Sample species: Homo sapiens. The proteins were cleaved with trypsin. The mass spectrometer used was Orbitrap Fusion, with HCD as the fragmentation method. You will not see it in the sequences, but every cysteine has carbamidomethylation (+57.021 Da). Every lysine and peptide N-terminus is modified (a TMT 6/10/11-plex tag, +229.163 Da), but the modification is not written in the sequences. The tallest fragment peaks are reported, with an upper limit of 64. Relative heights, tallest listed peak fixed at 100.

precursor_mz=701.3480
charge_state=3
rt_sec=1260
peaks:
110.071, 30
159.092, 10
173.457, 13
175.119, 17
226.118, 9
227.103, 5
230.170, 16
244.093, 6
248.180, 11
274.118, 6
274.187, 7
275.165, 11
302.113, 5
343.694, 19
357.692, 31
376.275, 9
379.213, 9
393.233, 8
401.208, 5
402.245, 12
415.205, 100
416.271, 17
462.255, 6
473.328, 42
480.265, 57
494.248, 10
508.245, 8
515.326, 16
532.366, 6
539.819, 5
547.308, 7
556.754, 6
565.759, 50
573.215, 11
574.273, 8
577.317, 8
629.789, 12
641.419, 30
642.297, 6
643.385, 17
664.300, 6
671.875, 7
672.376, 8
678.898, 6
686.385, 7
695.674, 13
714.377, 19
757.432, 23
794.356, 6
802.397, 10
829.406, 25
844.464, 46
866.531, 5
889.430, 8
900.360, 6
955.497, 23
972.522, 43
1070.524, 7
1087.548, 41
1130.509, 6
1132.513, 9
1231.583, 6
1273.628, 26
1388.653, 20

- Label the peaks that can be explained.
  415.21: b5++, 480.27: b2, 565.76: b7++, 844.46: y7, 972.52: y8, 1087.55: y9, 357.69: b4++, 110.07: imm(H), 1273.63: y10, 829.41: b5, 955.50: y8-NH3, 757.43: y6, 1388.65: y11, 714.38: b4, 175.12: y1, 643.39: y5, 230.17: intact tag, 515.33: y4, 695.67: prec-NH3+++, 402.25: y3, 629.79: b8++, 159.09: imm(W), 393.23: b1, 577.32: b3, 508.25: b6++, 686.39: a4, 1070.52: y9-NH3, 274.19: y2, 794.36: b11++, 244.09: int(DQ), 1130.51: b7, 462.26: b2-H2O, 664.30: b9-H2O++, 274.12: int(DW-CO), 556.75: b7-H2O++, 302.11: int(DW)

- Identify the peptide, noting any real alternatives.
  - YSPHDWDQSNQLQVR [secure]

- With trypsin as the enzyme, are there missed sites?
  The peptide contains none.